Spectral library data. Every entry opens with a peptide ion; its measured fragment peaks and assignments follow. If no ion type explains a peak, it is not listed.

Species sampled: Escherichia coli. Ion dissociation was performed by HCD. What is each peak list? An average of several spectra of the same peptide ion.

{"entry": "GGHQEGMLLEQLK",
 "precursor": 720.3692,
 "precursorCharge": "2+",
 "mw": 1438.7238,
 "mz_values": [101.072, 110.072, 129.103, 130.087, 147.114, 199.182, 224.116, 227.177, 234.100, 252.111, 260.198, 266.126, 370.247, 371.235, 380.171, 388.258, 509.215, 517.301, 630.383, 663.352, 697.275, 711.378, 711.866, 810.364, 923.445, 931.533, 1052.495, 1060.572, 1171.611, 1180.549, 1188.640],
 "intensity_values": [16, 100, 94, 21, 41, 22, 11, 14, 23, 61, 18, 14, 9, 10, 26, 14, 19, 16, 14, 29, 12, 17, 20, 19, 14, 26, 14, 36, 17, 9, 20],
 "annotation": ["imm. Q", "imm. H", "y1-H2O", "y1-NH3", "y1", "internal-LL-CO", "a3", "internal-LL", "b3-H2O", "b3", "y2", "internal-HQ", "y3-H2O", "y3-NH3", "b4", "y3", "b5", "y4", "y5", "y11^2", "b7", "p-H2O^2", "p-NH3^2", "b8", "b9", "y8", "b10", "y9", "y10-NH3", "b11", "y10"]}
Probability: 99%

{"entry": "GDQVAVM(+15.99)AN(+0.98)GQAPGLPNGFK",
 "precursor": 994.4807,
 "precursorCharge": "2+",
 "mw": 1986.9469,
 "mz_values": [129.102, 130.087, 147.113, 301.116, 351.204, 400.185, 471.221, 545.279, 562.299, 570.288, 812.430, 829.459, 900.505, 1085.590, 1200.603, 1271.643, 1354.669, 1418.683],
 "intensity_values": [18, 12, 16, 46, 15, 18, 17, 10, 100, 10, 11, 85, 17, 20, 25, 23, 9, 12],
 "annotation": ["y1-H2O", "y1-NH3", "y1", "b3", "y3", "b4", "b5", "y5-NH3", "y5", "b6", "y8-NH3", "y8", "y9", "y11", "y12", "y13", "y14-CH4SO", "y14"]}
Probability: 99%

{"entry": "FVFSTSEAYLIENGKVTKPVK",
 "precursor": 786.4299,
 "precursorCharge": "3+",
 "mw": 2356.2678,
 "mz_values": [219.151, 247.146, 288.121, 343.237, 671.447, 780.461, 844.987, 845.480, 856.571, 888.498, 939.029, 970.607, 982.547, 1047.066, 1056.079, 1099.658, 1212.737, 1325.823, 1488.895],
 "intensity_values": [100, 43, 8, 26, 5, 8, 6, 10, 7, 12, 15, 8, 24, 6, 43, 19, 16, 11, 7],
 "annotation": ["a2", "b2", "internal-SEA", "y3", "y6", "y14^2", "y15^2", "y15^2 13C", "y8", "y16^2", "y17^2", "y9", "y18^2", "y19-H2O^2", "y19^2", "y10", "y11", "y12", "y13"]}
Probability: 99%